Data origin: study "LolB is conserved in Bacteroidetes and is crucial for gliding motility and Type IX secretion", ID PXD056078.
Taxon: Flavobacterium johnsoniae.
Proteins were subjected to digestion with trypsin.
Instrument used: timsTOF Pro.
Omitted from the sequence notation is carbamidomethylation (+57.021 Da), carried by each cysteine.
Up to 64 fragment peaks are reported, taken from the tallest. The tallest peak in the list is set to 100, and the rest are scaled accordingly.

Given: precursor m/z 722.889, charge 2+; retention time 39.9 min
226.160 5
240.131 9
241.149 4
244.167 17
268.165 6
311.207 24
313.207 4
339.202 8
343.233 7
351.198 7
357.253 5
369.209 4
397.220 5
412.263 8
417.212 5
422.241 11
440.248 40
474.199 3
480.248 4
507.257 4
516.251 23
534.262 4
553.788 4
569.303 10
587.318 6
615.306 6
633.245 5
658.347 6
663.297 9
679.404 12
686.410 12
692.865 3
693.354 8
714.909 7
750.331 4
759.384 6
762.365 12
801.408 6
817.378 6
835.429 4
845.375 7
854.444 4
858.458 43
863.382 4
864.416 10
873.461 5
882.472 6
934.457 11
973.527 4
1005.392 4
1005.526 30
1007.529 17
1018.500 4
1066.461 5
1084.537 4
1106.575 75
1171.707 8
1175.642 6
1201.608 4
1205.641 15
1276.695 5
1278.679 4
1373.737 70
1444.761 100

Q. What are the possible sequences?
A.
* APAVTFGDITEVPK (99%)

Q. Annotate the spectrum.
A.
- 1444.761: parent
- 1106.575: y10
- 1373.737: y13
- 858.458: y8
- 440.248: b5
- 1005.526: y9
- 311.207: a4
- 244.167: y2
- 1205.641: y11
- 686.410: y6
- 422.241: b5-H2O
- 569.303: b6-H2O
- 240.131: b3
- 339.202: b4
- 343.233: y3
- 268.165: int. PAV
- 587.318: b6
- 1276.695: y12
- 1084.537: b11-H2O
- 854.444: b9-H2O
- 1201.608: b12
- 553.788: y10++